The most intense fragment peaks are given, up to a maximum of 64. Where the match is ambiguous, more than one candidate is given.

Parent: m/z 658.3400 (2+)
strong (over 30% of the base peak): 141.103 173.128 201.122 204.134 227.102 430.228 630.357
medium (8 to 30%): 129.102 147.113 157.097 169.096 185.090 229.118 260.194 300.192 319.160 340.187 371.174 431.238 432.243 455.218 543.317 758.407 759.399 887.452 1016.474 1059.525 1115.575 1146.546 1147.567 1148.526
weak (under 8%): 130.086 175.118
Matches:
1. SLVEESQLPEGK | secure, 99%
Chemical formula: C56H94N14O22 | Calculated mass: 1314.6667 Da | Intensity explained: 63% | Bond coverage: 8 of 11 | Order not fixed by the main ion series: S1-L2, S6-Q7, P9-E10
Explained peaks: 129.102 y1-H2O; 130.086 y1-NH3; 147.113 y1; 173.128 a2; 201.122 b2; 204.134 y2; 227.102 int(PE); 229.118 int(VE); 300.192 b3; 340.187 int(LPE); 430.228 y4; 543.317 y5; 758.407 y7; 887.452 y8; 1016.474 y9; 1115.575 y10

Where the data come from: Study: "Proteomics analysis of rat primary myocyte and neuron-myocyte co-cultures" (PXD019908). Sample origin: Rattus norvegicus. The enzyme used for digestion was trypsin. MS instrument: Q Exactive.